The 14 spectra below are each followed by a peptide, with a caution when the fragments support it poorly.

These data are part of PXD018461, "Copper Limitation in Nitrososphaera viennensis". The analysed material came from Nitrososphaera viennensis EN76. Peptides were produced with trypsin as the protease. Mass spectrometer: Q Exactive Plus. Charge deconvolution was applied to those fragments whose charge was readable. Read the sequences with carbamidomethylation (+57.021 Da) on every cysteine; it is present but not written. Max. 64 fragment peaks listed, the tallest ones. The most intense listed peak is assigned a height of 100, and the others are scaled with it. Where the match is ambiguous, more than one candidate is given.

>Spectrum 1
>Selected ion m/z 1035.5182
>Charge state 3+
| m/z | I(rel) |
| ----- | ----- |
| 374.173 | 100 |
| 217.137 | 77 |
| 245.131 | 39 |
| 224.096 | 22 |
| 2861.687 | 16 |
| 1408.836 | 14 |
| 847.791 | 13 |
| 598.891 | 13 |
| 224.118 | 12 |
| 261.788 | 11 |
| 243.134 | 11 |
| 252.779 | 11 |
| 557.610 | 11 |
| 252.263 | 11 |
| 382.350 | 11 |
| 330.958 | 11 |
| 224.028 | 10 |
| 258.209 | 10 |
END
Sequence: MLEVSQGFFDALGIPYRVMLLCSGDTGK (60%)
Matched peaks: b2 +ML (245.131), b3 +E (374.173), a2 (217.137), LE internal (243.134)

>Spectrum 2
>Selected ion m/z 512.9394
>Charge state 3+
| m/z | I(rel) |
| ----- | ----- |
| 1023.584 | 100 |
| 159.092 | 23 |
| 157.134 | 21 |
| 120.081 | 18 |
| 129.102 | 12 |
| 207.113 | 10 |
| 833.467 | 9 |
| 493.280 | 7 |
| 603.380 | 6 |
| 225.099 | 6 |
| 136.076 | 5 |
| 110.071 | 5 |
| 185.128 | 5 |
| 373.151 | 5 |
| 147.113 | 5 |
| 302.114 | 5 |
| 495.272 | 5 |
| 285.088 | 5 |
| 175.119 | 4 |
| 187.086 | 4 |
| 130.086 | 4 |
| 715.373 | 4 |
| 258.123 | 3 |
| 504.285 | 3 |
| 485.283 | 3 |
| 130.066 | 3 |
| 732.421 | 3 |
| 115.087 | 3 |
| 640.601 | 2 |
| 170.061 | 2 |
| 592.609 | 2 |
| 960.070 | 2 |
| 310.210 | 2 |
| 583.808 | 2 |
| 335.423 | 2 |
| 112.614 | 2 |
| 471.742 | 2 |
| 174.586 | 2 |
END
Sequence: LAWDAFTEGTKVAK (90%)
Matched intensity: 37% | Bond coverage: 6 of 13 | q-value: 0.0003 | Source protein: Fructose-1,6-bisphosphate aldolase/phosphatase (fbp, A0A060HR72)
Matched peaks: y1 +K (147.113), y6 (603.380), y7 +E (732.421), y8 +T (833.467), y11^2+ +DAF (583.808), b2 +LA (185.128), y1-18 (129.102), y1-17 (130.086), a2 (157.134), AWD internal (373.151), immonium F (120.081), immonium W (159.092)

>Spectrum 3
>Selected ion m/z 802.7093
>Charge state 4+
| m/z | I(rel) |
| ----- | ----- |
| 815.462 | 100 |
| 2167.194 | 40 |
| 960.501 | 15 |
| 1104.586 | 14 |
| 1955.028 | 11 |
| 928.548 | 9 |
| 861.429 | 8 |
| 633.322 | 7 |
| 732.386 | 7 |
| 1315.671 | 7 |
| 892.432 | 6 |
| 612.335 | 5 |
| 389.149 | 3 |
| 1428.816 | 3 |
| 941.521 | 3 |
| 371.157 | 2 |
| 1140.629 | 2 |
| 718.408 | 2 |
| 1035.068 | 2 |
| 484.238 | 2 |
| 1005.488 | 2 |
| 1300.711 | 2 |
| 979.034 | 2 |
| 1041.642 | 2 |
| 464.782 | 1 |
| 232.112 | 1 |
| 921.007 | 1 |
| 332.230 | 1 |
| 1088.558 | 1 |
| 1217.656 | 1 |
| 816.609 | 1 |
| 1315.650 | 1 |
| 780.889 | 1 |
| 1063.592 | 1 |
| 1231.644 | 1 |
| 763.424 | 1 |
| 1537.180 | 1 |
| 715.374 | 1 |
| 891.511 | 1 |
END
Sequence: VIPNDRVFYPVKPIVGTGVDILPGSELKGK (90%)
Matched intensity: 70% | Bond coverage: 10 of 29 | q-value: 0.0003 | Source protein: Glucose/ribitol dehydrogenase family protein (sdr-1, A0A060HH82)
Matched peaks: y3 +KGK (332.230), y7 (718.408), y8 +P (815.462), y9 +L (928.548), y9^2+ (464.782), y10 +I (1041.642), b8 (941.521), b9 +Y (1104.586), b11 +PV (1300.711), b12 +K (1428.816), b13^2+ +P (763.424), b20 (2167.194), b21^2+ +I (1140.629), PGSE internal (371.157), PGSEL internal (484.238), PGSELK internal (612.335)

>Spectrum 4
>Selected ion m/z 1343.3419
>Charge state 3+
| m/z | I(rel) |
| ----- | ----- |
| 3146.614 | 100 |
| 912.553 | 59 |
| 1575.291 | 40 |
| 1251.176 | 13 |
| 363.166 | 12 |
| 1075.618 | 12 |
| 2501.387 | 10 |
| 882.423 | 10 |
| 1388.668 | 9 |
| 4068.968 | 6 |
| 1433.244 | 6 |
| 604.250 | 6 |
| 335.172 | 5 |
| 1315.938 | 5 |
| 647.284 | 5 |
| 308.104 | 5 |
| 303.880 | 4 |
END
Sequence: TGGFVCFIPWSFEPNNTEMQAQGLIKYPSGGLQLLK (60%)
Matched peaks: y9 (912.553), y10 +Y (1075.618), y28 (3146.614), b4 (363.166), b8 (882.423), b6-18 (604.250), a4 (335.172), PWSFE internal (647.284)

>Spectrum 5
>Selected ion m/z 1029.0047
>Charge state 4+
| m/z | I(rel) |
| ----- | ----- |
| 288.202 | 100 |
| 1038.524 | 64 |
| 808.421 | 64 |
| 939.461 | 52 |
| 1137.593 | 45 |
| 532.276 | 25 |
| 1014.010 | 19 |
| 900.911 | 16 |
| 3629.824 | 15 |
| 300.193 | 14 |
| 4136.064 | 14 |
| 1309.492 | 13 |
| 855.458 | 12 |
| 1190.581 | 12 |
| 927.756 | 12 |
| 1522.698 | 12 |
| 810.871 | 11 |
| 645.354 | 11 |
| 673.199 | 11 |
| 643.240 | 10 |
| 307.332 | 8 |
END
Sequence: VISMGNKVDMDESDVLELLAEDEDTKVVVMYLEDIR (90%)
Matched intensity: 76% | Bond coverage: 11 of 35 | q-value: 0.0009 | Source protein: Acetyl-CoA synthetase (ADP-forming) (NVIE_024650, A0A060HJJ1)
Matched peaks: y2 +IR (288.202), y4 +ED (532.276), y5 +L (645.354), y6 +Y (808.421), y7 +M (939.461), y8 +V (1038.524), y9 +V (1137.593), y14^2+ (855.458), y20^2+ (1190.581), b3 +VIS (300.193), b15^2+ (810.871)

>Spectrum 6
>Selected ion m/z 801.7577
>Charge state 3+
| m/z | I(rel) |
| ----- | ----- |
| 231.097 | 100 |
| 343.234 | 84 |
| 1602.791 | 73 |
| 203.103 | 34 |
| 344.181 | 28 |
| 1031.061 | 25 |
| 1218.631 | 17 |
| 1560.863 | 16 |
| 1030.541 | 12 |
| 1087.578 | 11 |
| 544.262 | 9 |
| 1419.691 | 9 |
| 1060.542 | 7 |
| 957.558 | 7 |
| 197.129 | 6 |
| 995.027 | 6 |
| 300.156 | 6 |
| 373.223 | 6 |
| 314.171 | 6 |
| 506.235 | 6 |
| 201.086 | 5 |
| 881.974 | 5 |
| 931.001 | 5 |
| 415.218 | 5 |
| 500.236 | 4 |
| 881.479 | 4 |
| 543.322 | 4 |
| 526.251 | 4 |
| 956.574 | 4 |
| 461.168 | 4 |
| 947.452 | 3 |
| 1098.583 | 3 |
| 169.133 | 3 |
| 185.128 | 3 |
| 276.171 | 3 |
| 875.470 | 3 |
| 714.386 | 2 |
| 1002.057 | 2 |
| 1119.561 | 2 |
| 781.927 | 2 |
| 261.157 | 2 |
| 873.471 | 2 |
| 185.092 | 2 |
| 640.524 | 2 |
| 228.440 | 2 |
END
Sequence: TEIAEVAEPFKKGQMGSSAVPVK (90%)
Matched intensity: 63% | Bond coverage: 8 of 22 | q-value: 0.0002 | Source protein: Adenylosuccinate lyase (purB, A0A060HRD3)
Matched peaks: y3 +PVK (343.234), y9 (875.470), y11 +GQ (1060.542), y15 (1560.863), y19^2+ (995.027), y20^2+ +A (1030.541), b2 +TE (231.097), b3 +I (344.181), b4 +A (415.218), b5 +E (544.262), b5-18 (526.251), a2 (203.103), VP-28 internal (169.133), IA internal (185.128), VP internal (197.129), AE internal (201.086), FK internal (276.171), AEV internal (300.156), EIA internal (314.171), PFK internal (373.223)

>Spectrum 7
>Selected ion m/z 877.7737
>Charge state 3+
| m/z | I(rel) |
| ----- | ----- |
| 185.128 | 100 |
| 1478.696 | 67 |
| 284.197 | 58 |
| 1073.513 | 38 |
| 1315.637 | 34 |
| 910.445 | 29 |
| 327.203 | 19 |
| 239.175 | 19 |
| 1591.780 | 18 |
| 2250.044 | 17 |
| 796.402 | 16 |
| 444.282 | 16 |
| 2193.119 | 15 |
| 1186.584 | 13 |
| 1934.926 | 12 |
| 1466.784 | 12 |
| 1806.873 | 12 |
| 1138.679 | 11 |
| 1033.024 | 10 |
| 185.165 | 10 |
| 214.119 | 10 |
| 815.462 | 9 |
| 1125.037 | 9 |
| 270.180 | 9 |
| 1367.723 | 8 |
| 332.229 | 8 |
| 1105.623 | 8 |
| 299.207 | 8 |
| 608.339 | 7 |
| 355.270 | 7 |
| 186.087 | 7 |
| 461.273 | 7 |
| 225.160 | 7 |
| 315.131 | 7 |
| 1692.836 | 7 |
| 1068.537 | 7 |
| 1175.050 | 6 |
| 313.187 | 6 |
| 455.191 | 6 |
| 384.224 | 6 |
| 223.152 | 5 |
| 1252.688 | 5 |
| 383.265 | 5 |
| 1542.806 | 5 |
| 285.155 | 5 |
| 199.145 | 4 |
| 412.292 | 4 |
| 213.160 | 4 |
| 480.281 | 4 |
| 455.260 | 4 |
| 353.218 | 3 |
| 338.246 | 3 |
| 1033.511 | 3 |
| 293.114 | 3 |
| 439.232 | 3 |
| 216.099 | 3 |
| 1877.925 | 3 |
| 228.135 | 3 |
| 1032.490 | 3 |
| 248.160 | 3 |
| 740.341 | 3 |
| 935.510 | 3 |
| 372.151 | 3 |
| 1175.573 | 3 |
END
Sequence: IAVVNAEGANTLYELYNGMFEGKK (99%)
Matched intensity: 68% | Bond coverage: 18 of 23 | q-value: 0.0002 | Source protein: Threonine synthase (thrC1, A0A060HD60)
Matched peaks: y3 +GKK (332.229), y4 +E (461.273), y5 +F (608.339), y7 +GM (796.402), y8 +N (910.445), y9 +Y (1073.513), y10 +L (1186.584), y11 +E (1315.637), y12 +Y (1478.696), y13 +L (1591.780), y14 +T (1692.836), y15 +N (1806.873), y16 +A (1877.925), y17 +G (1934.926), y18^2+ +E (1032.490), y20^2+ +NA (1125.037), b2 +IA (185.128), b3 +V (284.197), b4 +V (383.265), b5-17 (480.281), a4 (355.270), NA internal (186.087), VV internal (199.145), VN internal (214.119), NT internal (216.099), AVV internal (270.180), VNA internal (285.155), YE internal (293.114), VVN internal (313.187), NAE internal (315.131), NAEG internal (372.151), AVVN internal (384.224)

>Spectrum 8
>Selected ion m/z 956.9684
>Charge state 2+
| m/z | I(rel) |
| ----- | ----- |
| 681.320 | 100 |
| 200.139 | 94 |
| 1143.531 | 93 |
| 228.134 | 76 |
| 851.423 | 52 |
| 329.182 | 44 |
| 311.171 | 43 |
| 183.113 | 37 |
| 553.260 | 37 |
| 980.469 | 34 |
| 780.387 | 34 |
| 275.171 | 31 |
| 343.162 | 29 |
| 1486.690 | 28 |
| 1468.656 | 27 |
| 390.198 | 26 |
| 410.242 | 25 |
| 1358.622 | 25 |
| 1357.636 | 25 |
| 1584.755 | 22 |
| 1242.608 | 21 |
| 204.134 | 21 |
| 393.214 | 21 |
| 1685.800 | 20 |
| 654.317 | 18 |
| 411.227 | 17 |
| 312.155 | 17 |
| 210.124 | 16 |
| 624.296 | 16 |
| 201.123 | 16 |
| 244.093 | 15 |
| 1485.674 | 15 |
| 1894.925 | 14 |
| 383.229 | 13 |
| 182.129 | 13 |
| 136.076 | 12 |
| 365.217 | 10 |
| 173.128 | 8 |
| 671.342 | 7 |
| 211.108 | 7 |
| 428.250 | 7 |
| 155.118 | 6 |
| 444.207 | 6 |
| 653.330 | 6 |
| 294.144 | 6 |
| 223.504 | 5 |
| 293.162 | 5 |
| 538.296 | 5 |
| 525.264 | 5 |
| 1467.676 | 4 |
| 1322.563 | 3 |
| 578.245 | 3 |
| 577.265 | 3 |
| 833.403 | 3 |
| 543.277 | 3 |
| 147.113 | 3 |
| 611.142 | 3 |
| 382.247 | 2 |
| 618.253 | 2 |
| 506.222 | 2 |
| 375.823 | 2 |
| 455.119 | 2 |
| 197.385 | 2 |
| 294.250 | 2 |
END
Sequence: QVTVQDVYEAVGAYDAGK (99%)
Matched intensity: 86% | Bond coverage: 16 of 17 | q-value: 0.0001 | Source protein: Dihydroxy-acid dehydratase (ilvD, A0A060HN71)
Matched peaks: y1 +K (147.113), y2 +G (204.134), y3 +A (275.171), y4 +D (390.198), y5 +Y (553.260), y6 +A (624.296), y7 +G (681.320), y8 +V (780.387), y9 +A (851.423), y10 +E (980.469), y11 +Y (1143.531), y12 +V (1242.608), y13 +D (1357.636), y14 +Q (1485.674), y15 +V (1584.755), y16 +T (1685.800), b2 +QV (228.134), b3 +T (329.182), b4 +V (428.250), b6 +QD (671.342), y14-18 (1467.676), y14-17 (1468.656), b2-18 (210.124), b2-17 (211.108), b3-18 (311.171), b3-17 (312.155), b4-18 (410.242), b4-17 (411.227), b5-18 (538.296), b6-18 (653.330), b6-17 (654.317), a2 (200.139), VT-28 internal (173.128), VT-18 internal (183.113), VT internal (201.123), QD internal (244.093), VQD internal (343.162), TVQD internal (444.207), QDVY internal (506.222), immonium Y (136.076)

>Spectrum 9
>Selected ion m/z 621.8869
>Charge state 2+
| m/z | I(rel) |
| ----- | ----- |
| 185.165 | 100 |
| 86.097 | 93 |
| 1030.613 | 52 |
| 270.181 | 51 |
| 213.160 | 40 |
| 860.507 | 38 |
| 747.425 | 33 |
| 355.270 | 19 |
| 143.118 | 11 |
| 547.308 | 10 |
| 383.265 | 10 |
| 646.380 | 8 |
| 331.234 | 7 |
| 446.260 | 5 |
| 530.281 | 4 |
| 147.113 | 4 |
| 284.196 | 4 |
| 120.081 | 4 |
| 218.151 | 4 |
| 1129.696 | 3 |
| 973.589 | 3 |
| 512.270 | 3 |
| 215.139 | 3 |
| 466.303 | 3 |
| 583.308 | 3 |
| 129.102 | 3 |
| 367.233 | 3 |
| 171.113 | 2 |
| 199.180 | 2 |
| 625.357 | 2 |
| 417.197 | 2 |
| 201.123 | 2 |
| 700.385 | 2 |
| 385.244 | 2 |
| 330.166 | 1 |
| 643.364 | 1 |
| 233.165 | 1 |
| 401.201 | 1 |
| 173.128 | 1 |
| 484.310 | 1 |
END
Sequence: IVGIITVTDLAK (99%)
Matched intensity: 95% | Bond coverage: 10 of 11 | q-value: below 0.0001 | Source protein: Putative signal transduction protein with CBS domains (NVIE_006340, A0A060HDR3)
Matched peaks: y1 +K (147.113), y2 +A (218.151), y3 +L (331.234), y4 +D (446.260), y5 +T (547.308), y6 +V (646.380), y7 +T (747.425), y8 +I (860.507), y9 +I (973.589), y10 +G (1030.613), b2 +IV (213.160), b3 +G (270.181), b4 +I (383.265), y1-18 (129.102), y2-17 (201.123), y5-17 (530.281), a2 (185.165), a4 (355.270), GI-28 internal (143.118), GI internal (171.113), IT internal (215.139), GII internal (284.196), TDL internal (330.166), GIIT internal (385.244), TDLA internal (401.201), TVTD internal (417.197), immonium L/I (86.097)

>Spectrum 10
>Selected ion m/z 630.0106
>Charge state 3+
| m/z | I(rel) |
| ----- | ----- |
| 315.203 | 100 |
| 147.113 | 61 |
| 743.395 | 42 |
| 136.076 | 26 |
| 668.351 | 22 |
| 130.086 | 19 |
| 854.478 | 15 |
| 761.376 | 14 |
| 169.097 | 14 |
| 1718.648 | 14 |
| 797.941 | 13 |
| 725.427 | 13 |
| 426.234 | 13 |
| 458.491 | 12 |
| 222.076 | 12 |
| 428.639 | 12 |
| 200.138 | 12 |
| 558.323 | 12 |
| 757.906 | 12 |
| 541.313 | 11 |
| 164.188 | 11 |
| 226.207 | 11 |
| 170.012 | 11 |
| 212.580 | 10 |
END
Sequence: KGAQGVLAEYKDAIEPAK (90%)
Matched intensity: 66% | Bond coverage: 6 of 17 | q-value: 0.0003 | Source protein: Histidine--tRNA ligase (hisS, A0A060HMQ5)
Matched peaks: y1 +K (147.113), y3 +PA (315.203), y7 (743.395), b6 (541.313), b8 +LA (725.427), b9 +E (854.478), y1-17 (130.086), y2-18 (200.138), y4-18 (426.234), b2-17 (169.097), immonium Y (136.076)

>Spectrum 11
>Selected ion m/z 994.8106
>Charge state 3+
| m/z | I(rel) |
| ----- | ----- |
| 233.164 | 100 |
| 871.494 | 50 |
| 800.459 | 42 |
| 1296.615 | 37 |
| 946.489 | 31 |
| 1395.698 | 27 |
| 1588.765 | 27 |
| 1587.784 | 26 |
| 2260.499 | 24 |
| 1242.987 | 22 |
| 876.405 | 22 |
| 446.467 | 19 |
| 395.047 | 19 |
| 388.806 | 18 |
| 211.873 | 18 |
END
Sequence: FIQM[Oxidation]TDKGDMLVGEGEGTGEAPNSKGVAK (40%); or FIQMTDKGDM[Oxidation]LVGEGEGTGEAPNSKGVAK (20%)
These differ only in where the modification sits.
Matched peaks, taking the likeliest candidate: y8 (800.459), y9 +A (871.494), y17 (1587.784), b11 (1296.615), a2 (233.164)

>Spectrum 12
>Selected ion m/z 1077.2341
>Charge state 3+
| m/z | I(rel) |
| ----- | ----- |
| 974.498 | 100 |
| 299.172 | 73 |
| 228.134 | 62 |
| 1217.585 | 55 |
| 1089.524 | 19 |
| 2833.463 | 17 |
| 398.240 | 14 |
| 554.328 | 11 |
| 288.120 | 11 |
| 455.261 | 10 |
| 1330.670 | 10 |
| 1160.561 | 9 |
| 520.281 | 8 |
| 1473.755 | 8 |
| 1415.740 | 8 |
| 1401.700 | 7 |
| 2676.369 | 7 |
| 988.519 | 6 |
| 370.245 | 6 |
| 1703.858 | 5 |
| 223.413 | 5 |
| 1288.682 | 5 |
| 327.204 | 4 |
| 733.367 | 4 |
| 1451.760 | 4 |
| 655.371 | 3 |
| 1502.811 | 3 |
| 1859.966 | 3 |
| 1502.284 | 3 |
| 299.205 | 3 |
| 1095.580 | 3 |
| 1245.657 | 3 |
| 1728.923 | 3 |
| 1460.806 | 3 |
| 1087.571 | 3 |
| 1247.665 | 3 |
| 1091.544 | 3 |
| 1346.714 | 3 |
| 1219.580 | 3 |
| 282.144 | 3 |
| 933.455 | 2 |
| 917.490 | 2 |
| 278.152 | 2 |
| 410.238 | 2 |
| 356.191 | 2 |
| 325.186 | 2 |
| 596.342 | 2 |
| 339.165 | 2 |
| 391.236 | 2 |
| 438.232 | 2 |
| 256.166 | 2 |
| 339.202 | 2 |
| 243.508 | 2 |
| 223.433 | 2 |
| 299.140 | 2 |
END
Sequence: VQAVGVTSVAEPVQHAALAALGADPSGNVELMK (99%)
Matched intensity: 78% | Bond coverage: 16 of 32 | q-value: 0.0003 | Source protein: Aminotransferase (aspC, A0A060HHE7)
Matched peaks: y2 +MK (278.152), y3 +L (391.236), y4 +E (520.281), y9 (974.498), y10 +D (1089.524), y11 +A (1160.561), y12 +G (1217.585), y13 +L (1330.670), y14 +A (1401.700), y27 (2676.369), b2 +VQ (228.134), b3 +A (299.172), b4 +V (398.240), b5 +G (455.261), b6 +V (554.328), b7 +T (655.371), b15 (1502.811), b3-17 (282.144), b5-17 (438.232), b29-18^2+ (1346.714), a4 (370.245), VGV internal (256.166), PVQ internal (325.186), AVGV internal (327.204), QAVG internal (356.191)

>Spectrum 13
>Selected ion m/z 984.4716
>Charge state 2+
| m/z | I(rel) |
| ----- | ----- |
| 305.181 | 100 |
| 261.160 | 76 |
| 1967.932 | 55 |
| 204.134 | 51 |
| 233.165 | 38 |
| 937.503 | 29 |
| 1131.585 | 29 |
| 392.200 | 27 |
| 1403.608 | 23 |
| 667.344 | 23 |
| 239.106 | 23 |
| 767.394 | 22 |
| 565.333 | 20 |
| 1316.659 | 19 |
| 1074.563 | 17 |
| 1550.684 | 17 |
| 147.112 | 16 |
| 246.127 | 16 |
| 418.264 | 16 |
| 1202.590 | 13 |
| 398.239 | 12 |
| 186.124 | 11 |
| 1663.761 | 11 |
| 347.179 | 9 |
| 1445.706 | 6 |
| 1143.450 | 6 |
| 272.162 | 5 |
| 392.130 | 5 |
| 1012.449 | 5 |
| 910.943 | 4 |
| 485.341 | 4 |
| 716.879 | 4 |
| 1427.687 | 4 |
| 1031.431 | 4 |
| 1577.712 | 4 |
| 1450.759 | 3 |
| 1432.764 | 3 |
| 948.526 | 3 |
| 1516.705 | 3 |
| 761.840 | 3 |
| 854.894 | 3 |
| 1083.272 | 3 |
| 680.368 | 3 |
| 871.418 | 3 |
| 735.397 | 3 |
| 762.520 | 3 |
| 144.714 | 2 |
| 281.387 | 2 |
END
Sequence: FLMMENAGHGISDFITGK (99%)
Matched intensity: 80% | Bond coverage: 15 of 17 | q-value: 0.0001 | Source protein: NAD(P)H-hydrate epimerase (nnrE, A0A060HGH1)
Matched peaks: y1 +K (147.112), y2 +G (204.134), y3 +T (305.181), y4 +I (418.264), y5 +F (565.333), y6 +D (680.368), y7 +S (767.394), y9 +GI (937.503), y10 +H (1074.563), y11 +G (1131.585), y13 +NA (1316.659), y14 +E (1445.706), y17^2+ +LMM (910.943), b2 +FL (261.160), b3 +M (392.200), b9 (1031.431), b13 (1403.608), b14 +F (1550.684), b15 +I (1663.761), y2-18 (186.124), y14-18 (1427.687), a2 (233.165), prec (1967.932), ITG internal (272.162), MME internal (392.130)

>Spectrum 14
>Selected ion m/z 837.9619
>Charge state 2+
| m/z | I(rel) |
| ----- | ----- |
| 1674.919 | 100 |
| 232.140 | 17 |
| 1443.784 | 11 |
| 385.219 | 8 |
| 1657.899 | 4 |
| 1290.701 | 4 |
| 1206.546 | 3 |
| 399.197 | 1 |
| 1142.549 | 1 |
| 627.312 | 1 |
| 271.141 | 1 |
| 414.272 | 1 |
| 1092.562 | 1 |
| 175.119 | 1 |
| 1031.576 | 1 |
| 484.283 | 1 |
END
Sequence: RIDVVVSYVPTVDGR (90%)
Matched intensity: 92% | Bond coverage: 6 of 14 | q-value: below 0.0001 | Source protein: Putative amidophosphoribosyltransferase (NVIE_0759, A0A060HP51)
Matched peaks: y1 +R (175.119), y2 +G (232.140), y10 (1092.562), y12 +VV (1290.701), b3 +RID (385.219), b4 +V (484.283), b9 (1031.576), b13 (1443.784), y6-17 (627.312), prec (1674.919)